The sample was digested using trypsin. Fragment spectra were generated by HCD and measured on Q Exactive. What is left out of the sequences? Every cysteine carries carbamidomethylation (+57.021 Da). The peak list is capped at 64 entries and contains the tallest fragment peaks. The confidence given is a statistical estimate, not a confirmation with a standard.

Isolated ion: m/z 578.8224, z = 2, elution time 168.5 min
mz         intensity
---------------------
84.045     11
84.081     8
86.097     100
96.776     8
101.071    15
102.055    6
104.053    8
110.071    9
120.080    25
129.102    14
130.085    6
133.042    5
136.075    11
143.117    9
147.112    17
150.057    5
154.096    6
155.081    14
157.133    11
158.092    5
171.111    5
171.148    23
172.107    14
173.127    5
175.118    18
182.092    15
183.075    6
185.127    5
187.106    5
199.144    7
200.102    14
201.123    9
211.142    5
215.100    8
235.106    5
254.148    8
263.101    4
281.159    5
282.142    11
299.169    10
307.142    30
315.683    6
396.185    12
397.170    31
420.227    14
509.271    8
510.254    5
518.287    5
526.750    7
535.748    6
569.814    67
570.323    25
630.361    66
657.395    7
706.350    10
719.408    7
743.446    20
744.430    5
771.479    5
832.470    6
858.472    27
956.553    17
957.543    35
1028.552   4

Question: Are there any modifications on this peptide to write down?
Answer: None to report.

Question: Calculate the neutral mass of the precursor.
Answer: Neutral mass = 2 × (m/z − 1.00728) = 1155.630 Da.

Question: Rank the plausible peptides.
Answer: QAVDLPLLCK, high

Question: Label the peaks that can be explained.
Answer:
| m/z | ion |
|---|---|
| 84.05 | Imm-Q-17 |
| 84.08 | Imm-K-17 |
| 86.10 | Imm-L/I |
| 101.07 | a1 |
| 129.10 | y1-18 |
| 130.09 | y1-17 |
| 133.04 | Imm-C(cam) |
| 143.12 | internal-AV-28 |
| 147.11 | y1 |
| 171.11 | internal-AV |
| 172.11 | a2 |
| 182.09 | b2-18 |
| 183.08 | b2-17 |
| 187.11 | internal-VD-28 |
| 200.10 | b2 |
| 211.14 | internal-LP |
| 215.10 | internal-VD |
| 281.16 | b3-18 |
| 282.14 | b3-17 |
| 299.17 | b3 |
| 307.14 | y2 |
| 315.68 | y5(2+) |
| 396.19 | b4-18 |
| 397.17 | b4-17 |
| 420.23 | y3 |
| 509.27 | b5-18 |
| 510.25 | b5-17 |
| 569.81 | prec-18(2+) |
| 630.36 | y5 |
| 719.41 | b7-18 |
| 743.45 | y6 |
| 858.47 | y7 |
| 957.54 | y8 |